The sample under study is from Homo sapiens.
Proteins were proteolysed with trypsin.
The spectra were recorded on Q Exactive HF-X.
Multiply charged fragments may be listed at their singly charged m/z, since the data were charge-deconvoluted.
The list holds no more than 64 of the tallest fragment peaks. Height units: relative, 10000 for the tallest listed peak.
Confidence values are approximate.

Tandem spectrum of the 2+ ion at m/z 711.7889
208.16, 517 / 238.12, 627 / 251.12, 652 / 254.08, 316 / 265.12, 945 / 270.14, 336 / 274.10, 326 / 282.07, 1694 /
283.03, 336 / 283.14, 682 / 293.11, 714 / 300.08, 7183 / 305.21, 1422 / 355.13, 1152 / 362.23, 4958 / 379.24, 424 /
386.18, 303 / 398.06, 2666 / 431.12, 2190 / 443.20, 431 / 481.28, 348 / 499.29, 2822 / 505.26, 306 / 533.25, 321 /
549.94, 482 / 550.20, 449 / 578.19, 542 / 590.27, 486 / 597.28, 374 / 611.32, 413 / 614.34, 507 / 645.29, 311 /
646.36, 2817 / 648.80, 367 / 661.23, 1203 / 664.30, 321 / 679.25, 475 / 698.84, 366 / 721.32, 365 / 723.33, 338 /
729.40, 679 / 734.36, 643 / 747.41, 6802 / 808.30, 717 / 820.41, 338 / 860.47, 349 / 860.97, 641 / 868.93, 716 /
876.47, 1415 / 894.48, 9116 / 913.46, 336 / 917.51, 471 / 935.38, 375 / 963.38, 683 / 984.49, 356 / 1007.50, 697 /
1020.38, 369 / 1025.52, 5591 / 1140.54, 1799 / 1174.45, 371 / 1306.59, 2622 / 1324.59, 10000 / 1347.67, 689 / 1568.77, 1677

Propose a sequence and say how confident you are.
S[+79.9663]DDMFTFHGPGK[+4.0251] (prob. 99%)

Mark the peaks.
208.16 y2, 283.03 b2, 300.08 b3-H3PO4, 305.21 y3, 362.23 y4, 386.18 internal TFH, 398.06 b3, 431.12 b4-H3PO4, 443.20 internal TFHG, 499.29 y5, 533.25 internal FTFH, 578.19 b5-H3PO4, 646.36 y6, 679.25 b6-H3PO4, 729.40 y7-H2O, 747.41 y7, 876.47 y8-H2O, 894.48 y8, 963.38 b8-H3PO4, 1007.50 y9-H2O, 1020.38 b9-H3PO4, 1025.52 y9, 1140.54 y10, 1174.45 b11-H3PO4

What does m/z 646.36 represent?
m/z 646.36 is assigned as y6, that is, the last 6 residues (FHGPGK), charge 1+.

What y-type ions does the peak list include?
y2, y3, y4, y5, y6, y7, y8, y9 and y10.